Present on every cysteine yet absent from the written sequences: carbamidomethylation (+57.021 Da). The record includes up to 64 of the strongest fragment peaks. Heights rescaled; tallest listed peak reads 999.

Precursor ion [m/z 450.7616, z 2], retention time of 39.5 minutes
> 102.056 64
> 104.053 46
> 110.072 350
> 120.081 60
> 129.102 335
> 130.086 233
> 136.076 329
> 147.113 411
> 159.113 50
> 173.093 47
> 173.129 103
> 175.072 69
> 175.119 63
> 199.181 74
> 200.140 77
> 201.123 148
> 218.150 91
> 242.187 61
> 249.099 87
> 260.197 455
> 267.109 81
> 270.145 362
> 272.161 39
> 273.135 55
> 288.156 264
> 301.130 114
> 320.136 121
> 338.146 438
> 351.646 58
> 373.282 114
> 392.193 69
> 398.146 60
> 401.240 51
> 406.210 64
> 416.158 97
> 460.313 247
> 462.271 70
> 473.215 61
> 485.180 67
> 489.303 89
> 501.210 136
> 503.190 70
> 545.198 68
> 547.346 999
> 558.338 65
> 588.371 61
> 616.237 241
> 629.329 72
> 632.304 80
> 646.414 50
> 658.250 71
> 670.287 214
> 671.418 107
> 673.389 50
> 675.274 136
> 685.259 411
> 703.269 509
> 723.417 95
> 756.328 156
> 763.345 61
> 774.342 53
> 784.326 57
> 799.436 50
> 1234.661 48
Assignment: QVAINDIK
Probability correct: 0.90
Modified residues: none
Formula: C39H69N11O13
Monoisotopic mass: 899.5076 Da
Matched intensity: 17%
Backbone bonds with an ion: 3 of 7
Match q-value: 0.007
Protein match: Chromosome partitioning protein ParB (FUT82_08495, A0A0B7GSB4)
Residues: 2-9
Precursor neutral mass: 899.509 Da
Stretches of unproven order: Q1-V2, A3-D6
Peak assignments:
- 129.102: y1-18
- 130.086: y1-17
- 147.113: y1
- 200.140: a2
- 242.187: y2-18
- 260.197: y2
- 673.389: y6
Looks chimeric with: AEHYDSVSSILK (3+, m/z 450.23): b3 338.146, y3 373.282, y4 460.313, b4 501.210, y5 547.346, b5 616.237, y6 646.414, b6 703.269

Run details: Sample conditions: organism: Treponema phagedenis; material: cell pellet. Enzyme: trypsin. The spectra were recorded on Q Exactive.